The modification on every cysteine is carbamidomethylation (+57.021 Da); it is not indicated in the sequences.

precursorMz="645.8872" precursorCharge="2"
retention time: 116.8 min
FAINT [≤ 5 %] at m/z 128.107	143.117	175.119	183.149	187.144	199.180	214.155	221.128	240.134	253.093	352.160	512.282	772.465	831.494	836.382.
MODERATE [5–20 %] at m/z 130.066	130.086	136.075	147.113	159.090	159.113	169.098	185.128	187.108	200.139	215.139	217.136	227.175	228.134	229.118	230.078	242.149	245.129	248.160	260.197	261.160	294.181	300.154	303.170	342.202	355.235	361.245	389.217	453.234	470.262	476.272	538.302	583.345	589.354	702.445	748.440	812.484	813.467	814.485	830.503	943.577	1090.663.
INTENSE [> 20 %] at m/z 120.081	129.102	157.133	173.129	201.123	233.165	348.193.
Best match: SLFIQLLDITK
Conf.: 99%
Lower-ranked matches: nothing close
Modified residues: none; Molecular formula: C61H103N13O17; Precursor mass error: +0.3 ppm; Cleavages seen: 9 of 10; Neutral mass: 1289.760 Da
Assignments: 120.081 (imm F) | 129.102 (y1-H2O) | 130.086 (y1-NH3) | 147.113 (y1) | 173.129 (a2) | 187.144 (IT-CO internal) | 199.180 (LL-CO internal) | 201.123 (b2) | 214.155 (IQ-CO internal) | 215.139 (IT internal) | 227.175 (LL internal) | 229.118 (LD internal) | 233.165 (LF-CO internal) | 242.149 (IQ internal) | 248.160 (y2) | 261.160 (LF internal) | 342.202 (LLD internal) | 348.193 (b3) | 355.235 (IQL internal) | 361.245 (y3) | 389.217 (FIQ internal) | 470.262 (QLLD internal) | 476.272 (y4) | 589.354 (y5) | 702.445 (y6) | 812.484 (y7-H2O) | 813.467 (y7-NH3) | 830.503 (y7) | 943.577 (y8) | 1090.663 (y9)

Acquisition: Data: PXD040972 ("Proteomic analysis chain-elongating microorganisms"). A chain-elongating enrichment culture dominated by Clostridium kluyveri was grown in batch bioreactors with ethanol as the only substrate (or with added acetate or butyrate) to test whether the catabolic stoichiometry shifts, for example to direct ethanol-to-hexanoate conversion. Whole-cell shotgun proteomics compared biomass from the inoculum with samples taken at the start of later metabolic phases of the ethanol-only batch, each injected in technical replicate. Peptides were generated by digestion with trypsin. Acquisition details: instrument Q Exactive, fragmentation HCD.